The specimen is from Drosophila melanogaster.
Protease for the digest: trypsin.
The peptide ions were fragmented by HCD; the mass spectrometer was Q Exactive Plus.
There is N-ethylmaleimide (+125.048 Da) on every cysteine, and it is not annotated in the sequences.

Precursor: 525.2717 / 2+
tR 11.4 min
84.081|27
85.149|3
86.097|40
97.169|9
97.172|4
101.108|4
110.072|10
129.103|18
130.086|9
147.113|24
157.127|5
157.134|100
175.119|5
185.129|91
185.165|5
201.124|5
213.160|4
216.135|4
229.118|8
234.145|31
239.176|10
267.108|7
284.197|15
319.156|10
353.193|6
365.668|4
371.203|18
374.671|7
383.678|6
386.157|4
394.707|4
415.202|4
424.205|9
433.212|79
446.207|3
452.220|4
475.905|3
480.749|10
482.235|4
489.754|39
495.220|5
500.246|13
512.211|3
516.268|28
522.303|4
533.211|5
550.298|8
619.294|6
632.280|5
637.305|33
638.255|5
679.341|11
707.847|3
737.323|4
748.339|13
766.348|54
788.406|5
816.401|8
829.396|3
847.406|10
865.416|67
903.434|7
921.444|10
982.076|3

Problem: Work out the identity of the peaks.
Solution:
a_2: 157.134
b_2: 185.129
y_7++: 433.212
y_7: 865.416
y_6: 766.348
immonium L/I: 86.097
y_8++: 489.754
y_5: 637.305
y_2: 234.145
p-H2O++: 516.268
immonium K-NH3: 84.081
y_1: 147.113
y_1-H2O: 129.103
y_3: 371.203
b_3: 284.197
y_4: 500.246
y_6-H2O: 748.339
b_6: 679.341
immonium H: 110.072
y_5++: 319.156
y_7-H2O: 847.406
y_8-H2O++: 480.749
y_1-NH3: 130.086
y_7-H2O++: 424.205
b_7: 816.401
int(VE): 229.118
b_5: 550.298
y_6-H2O++: 374.671
b_8: 903.434
int(EH): 267.108
y_6++: 383.678
y_3-H2O: 353.193
y_5-H2O: 619.294
int(LV-CO): 185.165
int(VE-CO): 201.124
int(EHEH): 533.211
a_7: 788.406
int(VEHE): 495.220
y_4-H2O: 482.235
a_5: 522.303
immonium K: 101.108
int(LV): 213.160
b_8++: 452.220
y_2-H2O: 216.135

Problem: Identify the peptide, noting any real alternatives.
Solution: {"ALVEHEHSK": 0.99}

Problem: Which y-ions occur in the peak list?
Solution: y1, y2, y3, y4, y5, y6, y7 and y8.

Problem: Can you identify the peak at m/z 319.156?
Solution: The peak at m/z 319.156 belongs to y_5++, i.e. the last 5 residues (HEHSK), charge 2+.